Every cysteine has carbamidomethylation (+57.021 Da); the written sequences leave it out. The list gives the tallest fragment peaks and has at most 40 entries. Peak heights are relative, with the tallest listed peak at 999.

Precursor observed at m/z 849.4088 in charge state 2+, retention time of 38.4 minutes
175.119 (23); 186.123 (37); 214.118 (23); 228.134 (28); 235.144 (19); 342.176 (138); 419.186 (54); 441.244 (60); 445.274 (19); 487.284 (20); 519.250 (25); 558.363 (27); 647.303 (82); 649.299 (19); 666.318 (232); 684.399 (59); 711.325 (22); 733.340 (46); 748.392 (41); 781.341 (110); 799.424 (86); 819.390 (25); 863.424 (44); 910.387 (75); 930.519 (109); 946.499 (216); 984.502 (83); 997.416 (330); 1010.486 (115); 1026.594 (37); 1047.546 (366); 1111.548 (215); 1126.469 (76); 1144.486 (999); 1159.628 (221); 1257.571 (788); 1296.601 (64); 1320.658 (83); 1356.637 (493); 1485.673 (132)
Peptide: NVQVIFSEDFGTEGR (99%)
Elemental formula: C74H112N20O26
Calculated mass: 1696.8057 Da
Backbone bonds with an ion: 10 of 14
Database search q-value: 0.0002
Observed mass: 1696.803 Da
Order not fixed by the main ion series: N1-V2, G11-G14
What each peak is:
- y10, 1144.486
- y11, 1257.571
- y12, 1356.637
- y9, 997.416
- y6, 666.318
- b3, 342.176
- y7, 781.341
- y10-18, 1126.469
- y8, 910.387
- b4, 441.244
- a2, 186.123
- internal-VQ, 228.134
- y5, 519.250
- b2, 214.118
- y1, 175.119

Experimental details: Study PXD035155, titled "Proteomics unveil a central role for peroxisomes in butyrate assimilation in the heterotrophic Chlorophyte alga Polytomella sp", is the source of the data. Species: Polytomella sp. SAG 198.80. The sample: strain: SAG 198.80; material: cells; medium: HBP medium with butyrate (1 gC/L); time: exponential growth phase. enzyme=trypsin. For these measurements the instrument was Q Exactive HF.